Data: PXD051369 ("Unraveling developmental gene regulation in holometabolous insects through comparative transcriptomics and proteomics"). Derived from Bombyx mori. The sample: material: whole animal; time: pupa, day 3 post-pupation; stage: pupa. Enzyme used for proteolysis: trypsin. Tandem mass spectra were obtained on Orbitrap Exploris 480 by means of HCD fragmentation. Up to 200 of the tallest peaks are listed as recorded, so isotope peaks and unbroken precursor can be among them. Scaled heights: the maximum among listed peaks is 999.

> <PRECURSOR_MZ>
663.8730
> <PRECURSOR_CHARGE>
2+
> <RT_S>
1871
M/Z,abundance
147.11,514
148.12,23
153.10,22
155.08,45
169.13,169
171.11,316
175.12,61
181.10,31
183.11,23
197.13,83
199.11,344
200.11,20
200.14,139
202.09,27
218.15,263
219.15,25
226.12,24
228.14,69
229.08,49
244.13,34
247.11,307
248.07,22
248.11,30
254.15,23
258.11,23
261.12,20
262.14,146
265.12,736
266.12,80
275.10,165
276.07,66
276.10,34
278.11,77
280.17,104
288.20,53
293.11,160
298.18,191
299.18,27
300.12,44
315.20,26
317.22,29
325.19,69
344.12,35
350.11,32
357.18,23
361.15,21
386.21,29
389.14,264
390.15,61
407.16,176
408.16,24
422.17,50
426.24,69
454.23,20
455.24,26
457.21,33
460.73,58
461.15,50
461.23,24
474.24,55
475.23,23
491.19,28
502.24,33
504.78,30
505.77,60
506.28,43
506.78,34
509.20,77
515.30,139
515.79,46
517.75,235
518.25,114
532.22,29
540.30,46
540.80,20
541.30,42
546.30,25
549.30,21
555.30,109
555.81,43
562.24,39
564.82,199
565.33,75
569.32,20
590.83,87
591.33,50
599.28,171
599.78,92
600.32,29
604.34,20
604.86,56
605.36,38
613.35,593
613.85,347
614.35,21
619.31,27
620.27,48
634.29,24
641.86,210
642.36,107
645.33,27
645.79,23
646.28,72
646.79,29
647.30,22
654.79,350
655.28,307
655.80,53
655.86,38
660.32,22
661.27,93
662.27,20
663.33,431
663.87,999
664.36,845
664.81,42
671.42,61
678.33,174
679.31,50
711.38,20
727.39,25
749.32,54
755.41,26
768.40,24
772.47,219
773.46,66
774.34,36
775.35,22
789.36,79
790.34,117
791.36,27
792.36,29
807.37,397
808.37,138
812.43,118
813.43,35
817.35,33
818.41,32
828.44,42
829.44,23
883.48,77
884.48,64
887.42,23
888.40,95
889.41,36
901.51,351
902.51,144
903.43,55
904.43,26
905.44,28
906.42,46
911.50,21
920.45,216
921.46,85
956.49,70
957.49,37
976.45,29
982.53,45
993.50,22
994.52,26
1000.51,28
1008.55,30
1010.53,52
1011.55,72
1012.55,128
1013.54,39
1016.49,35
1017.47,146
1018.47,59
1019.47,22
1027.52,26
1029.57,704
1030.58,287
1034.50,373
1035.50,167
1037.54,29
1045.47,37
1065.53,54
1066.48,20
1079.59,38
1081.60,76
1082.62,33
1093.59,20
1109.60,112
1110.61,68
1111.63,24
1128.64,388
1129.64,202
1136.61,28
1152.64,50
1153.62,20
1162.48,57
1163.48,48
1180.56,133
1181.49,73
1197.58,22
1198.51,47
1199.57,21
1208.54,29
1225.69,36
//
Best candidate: TPVQETRPTVAK
How sure: very high
PTMs: none
Matched intensity: 39%
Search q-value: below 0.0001
Organism: Bombyx mori
Order taken from the database: none
Identified fragments: y1 = 147.11, y1 isotope = 148.12, a2 = 171.11, b2-H2O = 181.10, b2 = 199.11, b2 isotope = 200.11, y2-H2O = 200.14, y2 = 218.15, y2 isotope = 219.15, b3-H2O = 280.17, b3 = 298.18, y3 = 317.22, internal PVQ = 325.19, internal VQE = 357.18, b4 = 426.24, internal PVQE = 454.23, b8(2+) = 455.24, b9(2+) = 505.77, b10-H2O(2+) = 546.30, y10(2+) = 564.82, y10(2+) isotope = 565.33, y11-H2O(2+) = 604.34, y11(2+) = 613.35, y11(2+) isotope = 613.85, p(2+) = 663.87, y6 = 671.42, internal PVQETR = 711.38, y7 = 772.47, b7 = 812.43, b7 isotope = 813.43, y8 = 901.51, y8 isotope = 902.51, a9 = 982.53, b9-NH3 = 993.50, b9 = 1010.53, y9-H2O = 1011.55, y9-NH3 = 1012.55, y9 = 1029.57, y9 isotope = 1030.58, a10 = 1081.60, b10 = 1109.60, b10 isotope = 1110.61, y10 = 1128.64, y10 isotope = 1129.64, y11 = 1225.69